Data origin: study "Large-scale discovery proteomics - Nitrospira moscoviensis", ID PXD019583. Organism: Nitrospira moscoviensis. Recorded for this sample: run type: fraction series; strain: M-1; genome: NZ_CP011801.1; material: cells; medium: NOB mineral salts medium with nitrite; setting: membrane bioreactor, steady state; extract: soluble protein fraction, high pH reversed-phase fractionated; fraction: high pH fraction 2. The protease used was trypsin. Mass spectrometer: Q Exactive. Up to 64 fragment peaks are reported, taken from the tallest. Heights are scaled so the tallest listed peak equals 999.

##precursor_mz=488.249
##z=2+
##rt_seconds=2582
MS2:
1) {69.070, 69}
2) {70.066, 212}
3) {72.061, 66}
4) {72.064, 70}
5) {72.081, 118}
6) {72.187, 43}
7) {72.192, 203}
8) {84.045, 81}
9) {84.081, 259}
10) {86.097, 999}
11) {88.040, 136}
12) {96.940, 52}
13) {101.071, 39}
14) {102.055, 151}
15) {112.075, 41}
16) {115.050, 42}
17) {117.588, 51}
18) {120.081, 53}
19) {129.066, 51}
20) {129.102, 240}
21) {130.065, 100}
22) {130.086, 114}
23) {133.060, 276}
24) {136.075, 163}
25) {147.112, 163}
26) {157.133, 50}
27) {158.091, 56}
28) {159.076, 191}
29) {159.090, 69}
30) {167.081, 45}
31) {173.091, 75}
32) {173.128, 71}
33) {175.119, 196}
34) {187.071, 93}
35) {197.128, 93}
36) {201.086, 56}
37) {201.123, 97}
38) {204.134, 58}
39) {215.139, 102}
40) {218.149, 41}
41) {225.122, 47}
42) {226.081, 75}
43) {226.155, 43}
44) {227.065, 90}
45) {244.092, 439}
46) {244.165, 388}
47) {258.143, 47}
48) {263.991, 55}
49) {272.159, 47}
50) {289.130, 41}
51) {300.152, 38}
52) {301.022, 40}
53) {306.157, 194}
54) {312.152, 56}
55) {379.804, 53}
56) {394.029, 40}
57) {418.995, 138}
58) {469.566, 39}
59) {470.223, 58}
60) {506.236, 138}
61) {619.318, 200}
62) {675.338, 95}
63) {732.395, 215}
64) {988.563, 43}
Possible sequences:
- DQILAEMR (firm)
Intensity explained: 40%; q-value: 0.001; Precursor neutral mass: 974.483 Da; Order taken from the database: D1-Q2, A5-E6
Fragment matches: 175.119: y1, 306.157: y2, 506.236: y4, 619.318: y5, 732.395: y6, 244.092: b2, 158.091: y1-NH3, 289.130: y2-NH3, 226.081: b2-H2O, 227.065: b2-NH3, 88.040: a1, 84.045: immonium E-H2O, 86.097: immonium L/I, 101.071: immonium Q, 102.055: immonium E